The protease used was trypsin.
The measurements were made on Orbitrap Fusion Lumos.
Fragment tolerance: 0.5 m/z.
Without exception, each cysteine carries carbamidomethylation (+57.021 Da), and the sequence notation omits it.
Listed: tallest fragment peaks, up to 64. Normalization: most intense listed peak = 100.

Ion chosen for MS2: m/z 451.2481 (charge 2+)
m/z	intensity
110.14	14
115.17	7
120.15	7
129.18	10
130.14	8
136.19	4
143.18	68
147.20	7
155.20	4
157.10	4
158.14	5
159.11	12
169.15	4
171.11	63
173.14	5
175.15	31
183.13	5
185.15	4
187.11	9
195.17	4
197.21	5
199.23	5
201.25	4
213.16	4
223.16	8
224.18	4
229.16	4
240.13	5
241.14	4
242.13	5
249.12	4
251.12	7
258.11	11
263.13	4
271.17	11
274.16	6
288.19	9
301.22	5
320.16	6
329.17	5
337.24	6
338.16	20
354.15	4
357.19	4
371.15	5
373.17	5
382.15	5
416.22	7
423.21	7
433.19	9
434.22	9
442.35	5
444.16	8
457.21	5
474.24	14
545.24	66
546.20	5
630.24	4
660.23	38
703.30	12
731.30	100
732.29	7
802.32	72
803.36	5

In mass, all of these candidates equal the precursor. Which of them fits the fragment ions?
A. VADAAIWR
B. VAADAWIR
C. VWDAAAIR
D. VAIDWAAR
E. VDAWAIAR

B, VAADAWIR. For the b and y ions, the match counts are 7 for A, 10 for B, 4 for C, 4 for D and 2 for E.

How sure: 0.99
What each peak is: 143.18 a2, 157.10 y1-18, 159.11 W immonium, 171.11 b2, 175.15 y1, 242.13 b3, 271.17 y2-17, 288.19 y2, 329.17 a4, 357.19 b4, 457.21 y3-17, 474.24 y3, 545.24 y4, 546.20 y4 M+1, 660.23 y5, 731.30 y6, 732.29 y6 M+1, 802.32 y7, 803.36 y7 M+1